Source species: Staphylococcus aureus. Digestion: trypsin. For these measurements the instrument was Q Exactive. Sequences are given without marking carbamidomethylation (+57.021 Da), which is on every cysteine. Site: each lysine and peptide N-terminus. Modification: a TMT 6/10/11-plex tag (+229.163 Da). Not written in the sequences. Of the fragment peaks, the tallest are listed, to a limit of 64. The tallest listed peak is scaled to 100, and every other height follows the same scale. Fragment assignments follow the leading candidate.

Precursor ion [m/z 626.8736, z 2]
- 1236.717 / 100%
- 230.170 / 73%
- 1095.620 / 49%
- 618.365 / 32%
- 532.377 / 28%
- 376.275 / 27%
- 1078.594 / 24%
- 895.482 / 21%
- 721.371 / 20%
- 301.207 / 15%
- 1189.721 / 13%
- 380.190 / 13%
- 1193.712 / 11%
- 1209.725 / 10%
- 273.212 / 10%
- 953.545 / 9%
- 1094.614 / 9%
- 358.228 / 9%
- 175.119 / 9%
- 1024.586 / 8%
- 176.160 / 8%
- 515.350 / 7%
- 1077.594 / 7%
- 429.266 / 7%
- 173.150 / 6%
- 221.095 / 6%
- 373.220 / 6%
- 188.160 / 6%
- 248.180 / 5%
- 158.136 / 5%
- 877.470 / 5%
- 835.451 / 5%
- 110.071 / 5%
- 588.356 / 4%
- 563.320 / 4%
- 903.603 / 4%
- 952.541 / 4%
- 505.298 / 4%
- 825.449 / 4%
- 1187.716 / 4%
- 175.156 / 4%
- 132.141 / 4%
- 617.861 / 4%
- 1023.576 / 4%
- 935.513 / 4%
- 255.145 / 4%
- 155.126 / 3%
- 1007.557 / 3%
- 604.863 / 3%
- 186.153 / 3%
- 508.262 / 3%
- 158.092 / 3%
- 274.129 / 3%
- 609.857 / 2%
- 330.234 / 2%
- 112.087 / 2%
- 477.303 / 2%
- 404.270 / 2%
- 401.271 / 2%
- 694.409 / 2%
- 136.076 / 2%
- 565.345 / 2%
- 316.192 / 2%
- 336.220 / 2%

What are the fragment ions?
y1 +K	376.28
y2 +R	532.38
y6	952.54
b1 +A	301.21
b2 +G	358.23
b3 +F	505.30
b5 +TD	721.37
b6 +R	877.47
y2-NH3	515.35
y6-NH3	935.51
a1	273.21
a2	330.23
a3	477.30
prec-NH3++	618.37
imm R-NH3	112.09
cleaved tag	230.17

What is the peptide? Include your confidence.
AGFTDRK
Confidence in the match: 0.95

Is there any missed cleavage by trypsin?
The missed-cleavage count is 1, with no cut after R6.

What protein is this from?
Carbamoyl phosphate synthase small chain (carA, P63729), residues 130 to 136.